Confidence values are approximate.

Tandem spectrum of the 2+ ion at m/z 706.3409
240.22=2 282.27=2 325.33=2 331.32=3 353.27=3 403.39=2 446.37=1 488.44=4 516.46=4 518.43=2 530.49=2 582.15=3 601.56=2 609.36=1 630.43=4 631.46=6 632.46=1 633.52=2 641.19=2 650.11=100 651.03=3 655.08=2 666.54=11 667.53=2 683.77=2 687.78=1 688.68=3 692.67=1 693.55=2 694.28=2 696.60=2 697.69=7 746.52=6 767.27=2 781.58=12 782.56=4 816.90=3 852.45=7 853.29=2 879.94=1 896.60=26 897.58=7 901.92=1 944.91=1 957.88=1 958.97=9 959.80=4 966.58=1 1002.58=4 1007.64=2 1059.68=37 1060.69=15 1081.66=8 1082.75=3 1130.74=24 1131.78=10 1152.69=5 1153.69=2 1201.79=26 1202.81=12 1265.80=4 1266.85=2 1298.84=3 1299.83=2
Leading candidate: LPAAYDDGYDALK
Estimated confidence: secure
Modifications: none; Formula: C64H94N14O22; Monoisotopic mass: 1410.6667 Da; Neutral mass: 1410.667 Da; Stretches of unproven order: G8-Y9
Fragment annotation: 331.32 y3, 666.54 y6, 781.58 y7, 896.60 y8, 1059.68 y9, 530.49 y9 2+, 1130.74 y10, 1201.79 y11, 601.56 y11 2+, 1298.84 y12, 650.11 y12 2+, 353.27 b4, 516.46 b5, 631.46 b6, 746.52 b7, 966.58 b9, 1081.66 b10, 1152.69 b11, 1265.80 b12, 488.44 a5, 697.69 precursor-H2O 2+, 632.46 b6 isotope, 667.53 y6 isotope, 782.56 y7 isotope, 897.58 y8 isotope, 1060.69 y9 isotope, 1082.75 b10 isotope, 1131.78 y10 isotope, 1153.69 b11 isotope, 1202.81 y11 isotope, 1266.85 b12 isotope, 1299.83 y12 isotope

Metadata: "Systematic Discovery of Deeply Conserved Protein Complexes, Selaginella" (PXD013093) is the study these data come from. The sample originates from Selaginella moellendorffii. Conditions of this sample: run type: fraction series; material: green tissue; extract: native protein extract, size exclusion chromatography; fraction: SEC fraction 26. Protease used: trypsin. MS instrument: Orbitrap Fusion Lumos. Low-resolution MS/MS; allow 0.5 m/z on fragment masses.